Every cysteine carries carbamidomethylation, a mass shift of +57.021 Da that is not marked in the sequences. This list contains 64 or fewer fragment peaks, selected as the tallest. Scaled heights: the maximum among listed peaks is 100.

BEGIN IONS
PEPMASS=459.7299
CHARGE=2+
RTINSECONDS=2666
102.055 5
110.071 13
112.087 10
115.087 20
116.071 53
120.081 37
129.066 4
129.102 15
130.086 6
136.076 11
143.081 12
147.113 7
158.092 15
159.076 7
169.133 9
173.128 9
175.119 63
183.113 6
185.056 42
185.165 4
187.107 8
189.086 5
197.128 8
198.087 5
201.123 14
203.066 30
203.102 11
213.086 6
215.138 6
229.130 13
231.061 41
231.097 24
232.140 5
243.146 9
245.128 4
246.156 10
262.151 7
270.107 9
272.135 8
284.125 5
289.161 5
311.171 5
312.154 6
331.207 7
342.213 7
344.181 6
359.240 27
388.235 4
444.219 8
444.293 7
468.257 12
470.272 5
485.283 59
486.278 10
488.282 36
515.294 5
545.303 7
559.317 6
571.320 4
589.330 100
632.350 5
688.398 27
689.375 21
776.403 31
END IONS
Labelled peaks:
- y(1) +R, 175.119
- y(2) +A, 246.156
- y(3) +I, 359.240
- y(4) +E, 488.282
- y(5) +T, 589.330
- y(6) +V, 688.398
- b(2) +DD, 231.061
- y(1)-NH3, 158.092
- y(2)-NH3, 229.130
- y(3)-NH3, 342.213
- y(4)-H2O, 470.272
- y(5)-H2O, 571.320
- a(2), 203.066
- TEI internal, 344.181
- imm. E, 102.055
- imm. R-NH3, 112.087
Peptide: DDVTEIAR
ID confidence: high, 99%
Next best: -
Modifications: none | Monoisotopic mass: 917.4454 Da | Cleavage: one end was not made by the enzyme | Stretches of unproven order: none

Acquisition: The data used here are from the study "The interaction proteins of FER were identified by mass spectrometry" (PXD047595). organism=Arabidopsis thaliana. Sample details: genotype: FER-GFP transgenic; treatment: FER-GFP pull-down. enzyme=trypsin. Acquisition: HCD on Q Exactive Plus.